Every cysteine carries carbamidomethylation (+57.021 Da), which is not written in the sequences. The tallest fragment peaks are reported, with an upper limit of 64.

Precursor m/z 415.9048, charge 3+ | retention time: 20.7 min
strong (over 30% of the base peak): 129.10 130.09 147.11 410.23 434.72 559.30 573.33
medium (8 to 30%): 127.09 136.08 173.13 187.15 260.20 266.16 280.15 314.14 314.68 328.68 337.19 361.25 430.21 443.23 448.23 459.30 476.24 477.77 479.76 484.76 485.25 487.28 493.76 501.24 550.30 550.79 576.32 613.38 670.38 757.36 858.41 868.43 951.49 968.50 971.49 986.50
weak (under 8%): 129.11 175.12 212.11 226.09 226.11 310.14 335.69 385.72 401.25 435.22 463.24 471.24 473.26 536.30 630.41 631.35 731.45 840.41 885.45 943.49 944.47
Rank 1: KYRQPPDTIK, probability 99%
Elemental formula: C56H92N16O16; Calculated mass: 1244.6877 Da; Error: +3.9 ppm; Matched intensity: 71%; Bonds covered: 8 of 9; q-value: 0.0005
Interpreted peaks: 129.10: y1-18 | 129.11: R immonium | 130.09: y1-17 | 136.08: Y immonium | 147.11: y1 | 260.20: y2 | 280.15: b4-17^2+ | 310.14: internal PPD | 314.14: internal PDT | 328.68: b5-17^2+ | 335.69: y6^2+ | 337.19: b5^2+ | 361.25: y3 | 385.72: b6^2+ | 410.23: precursor-17^3+ | 434.72: b7-17^2+ | 443.23: b7^2+ | 448.23: internal YRQ | 477.77: y8^2+ | 484.76: b8-18^2+ | 485.25: b8-17^2+ | 493.76: b8^2+ | 550.30: b9^2+ | 550.79: y9-17^2+ | 559.30: y9^2+ | 573.33: y5 | 576.32: b4 | 670.38: y6 | 868.43: b7-17 | 968.50: b8-18 | 986.50: b8

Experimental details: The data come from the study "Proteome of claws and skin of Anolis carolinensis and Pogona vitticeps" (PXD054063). The study's record names Anolis carolinensis and Pogona vitticeps. The sample: material: back skin. Protein digestion was performed with trypsin. Fragment spectra were generated by HCD and measured on Orbitrap Exploris 480.